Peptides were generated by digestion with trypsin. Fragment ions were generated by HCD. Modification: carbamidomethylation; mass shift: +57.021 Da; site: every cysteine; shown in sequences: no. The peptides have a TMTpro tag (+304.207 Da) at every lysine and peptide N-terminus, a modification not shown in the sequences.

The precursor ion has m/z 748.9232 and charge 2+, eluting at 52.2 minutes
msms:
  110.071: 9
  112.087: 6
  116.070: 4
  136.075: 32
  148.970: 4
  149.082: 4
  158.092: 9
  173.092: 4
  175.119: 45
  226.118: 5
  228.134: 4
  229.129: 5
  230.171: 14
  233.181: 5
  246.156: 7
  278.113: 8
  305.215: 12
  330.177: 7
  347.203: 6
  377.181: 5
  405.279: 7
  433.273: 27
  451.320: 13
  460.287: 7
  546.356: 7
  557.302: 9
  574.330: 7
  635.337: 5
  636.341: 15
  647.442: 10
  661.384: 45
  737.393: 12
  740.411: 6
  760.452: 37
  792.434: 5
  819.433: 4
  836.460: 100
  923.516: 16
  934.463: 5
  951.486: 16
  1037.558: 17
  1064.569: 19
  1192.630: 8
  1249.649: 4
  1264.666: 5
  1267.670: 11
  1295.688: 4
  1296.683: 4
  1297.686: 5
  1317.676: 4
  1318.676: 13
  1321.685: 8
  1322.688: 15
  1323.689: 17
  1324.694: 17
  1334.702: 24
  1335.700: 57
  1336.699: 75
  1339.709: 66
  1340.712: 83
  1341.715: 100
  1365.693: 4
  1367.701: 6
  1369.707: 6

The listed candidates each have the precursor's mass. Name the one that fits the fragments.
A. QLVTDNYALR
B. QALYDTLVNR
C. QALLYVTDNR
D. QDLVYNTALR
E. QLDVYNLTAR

Choice E (QLDVYNLTAR).

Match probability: 99%
Peaks accounted for: imm R-NH3 at 112.087, imm Y at 136.075, y1-NH3 at 158.092, int TA at 173.092, y1 at 175.119, int NL at 228.134, y2-NH3 at 229.129, y2 at 246.156, int YN at 278.113, intact tag at 305.215, y3-NH3 at 330.177, y3 at 347.203, int VYN at 377.181, a1 at 405.279, b1 at 433.273, y4 at 460.287, b2 at 546.356, y5-NH3 at 557.302, y5 at 574.330, b3 at 661.384, y6 at 737.393, parent-NH3(2+) at 740.411, b4 at 760.452, y7-NH3 at 819.433, y7 at 836.460, b5 at 923.516, y8-NH3 at 934.463, y8 at 951.486, b6 at 1037.558, y9 at 1064.569